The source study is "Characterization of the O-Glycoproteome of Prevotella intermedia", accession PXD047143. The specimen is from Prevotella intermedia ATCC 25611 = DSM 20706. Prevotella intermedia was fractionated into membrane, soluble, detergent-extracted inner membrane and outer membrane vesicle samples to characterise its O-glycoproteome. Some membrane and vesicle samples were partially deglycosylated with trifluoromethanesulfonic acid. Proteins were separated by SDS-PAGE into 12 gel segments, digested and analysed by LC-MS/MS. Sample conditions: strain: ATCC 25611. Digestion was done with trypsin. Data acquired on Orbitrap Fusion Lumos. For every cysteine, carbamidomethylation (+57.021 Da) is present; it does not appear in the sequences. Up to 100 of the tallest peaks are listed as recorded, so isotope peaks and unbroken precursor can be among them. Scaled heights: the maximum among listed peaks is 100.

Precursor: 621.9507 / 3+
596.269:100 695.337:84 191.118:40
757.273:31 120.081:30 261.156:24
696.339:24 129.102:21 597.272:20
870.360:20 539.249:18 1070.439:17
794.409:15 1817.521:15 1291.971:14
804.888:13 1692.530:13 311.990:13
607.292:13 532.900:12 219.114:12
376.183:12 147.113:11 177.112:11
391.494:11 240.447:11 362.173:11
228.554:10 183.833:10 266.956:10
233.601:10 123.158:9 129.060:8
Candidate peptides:
1. AFSIDGILEAVVGYDNK with an iron(III) ion in place of three protons (+52.911 Da) (unlocalised) (0.90)
Explained peaks: 120.081: immonium F, 129.102: y(1)-18, 147.113: y(1), 191.118: a(2), 219.114: b(2), 261.156: y(2), 376.183: y(3), 539.249: y(4), 596.269: y(5), 597.272: y(5) M+1, 695.337: y(6), 696.339: y(6) M+1, 757.273: b(7), 794.409: y(7), 870.360: b(8), 1070.439: b(10)